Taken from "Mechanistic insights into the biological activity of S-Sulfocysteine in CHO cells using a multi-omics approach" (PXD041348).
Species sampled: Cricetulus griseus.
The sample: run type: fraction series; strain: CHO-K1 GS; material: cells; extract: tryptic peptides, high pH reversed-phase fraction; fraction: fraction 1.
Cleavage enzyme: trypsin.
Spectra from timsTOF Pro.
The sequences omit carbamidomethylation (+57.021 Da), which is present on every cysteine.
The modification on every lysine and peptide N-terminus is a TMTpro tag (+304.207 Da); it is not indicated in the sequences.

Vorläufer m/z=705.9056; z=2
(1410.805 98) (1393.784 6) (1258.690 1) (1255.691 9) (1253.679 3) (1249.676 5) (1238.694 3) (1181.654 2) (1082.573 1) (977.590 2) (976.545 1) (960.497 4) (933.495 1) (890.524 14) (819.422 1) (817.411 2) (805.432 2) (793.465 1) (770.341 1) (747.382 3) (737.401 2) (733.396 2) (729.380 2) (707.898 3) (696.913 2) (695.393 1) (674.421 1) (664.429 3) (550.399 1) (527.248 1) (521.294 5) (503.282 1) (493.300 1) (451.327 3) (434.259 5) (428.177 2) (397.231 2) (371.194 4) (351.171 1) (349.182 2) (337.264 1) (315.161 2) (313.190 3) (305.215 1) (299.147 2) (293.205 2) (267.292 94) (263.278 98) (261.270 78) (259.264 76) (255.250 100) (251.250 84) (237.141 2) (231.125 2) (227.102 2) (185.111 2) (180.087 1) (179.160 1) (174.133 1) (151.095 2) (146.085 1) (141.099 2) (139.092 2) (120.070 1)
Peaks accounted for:
451.33  y_1 +K
550.40  y_2 +V
664.43  y_3 +N
793.47  y_4 +E
890.52  y_5 +P
434.26  b_1 +E
521.29  b_2 +S
747.38  b_4 +PE
960.50  b_6 +NV
503.28  b_2-H2O
729.38  b_4-H2O
493.30  a_2
696.91  parent-H2O++
1410.81  parent
305.22  tag ion
Candidate peptides: {"ESPENVK": "strong, 90%"}
Modifications: only the fixed ones
Backbone bonds with an ion: 6 of 6
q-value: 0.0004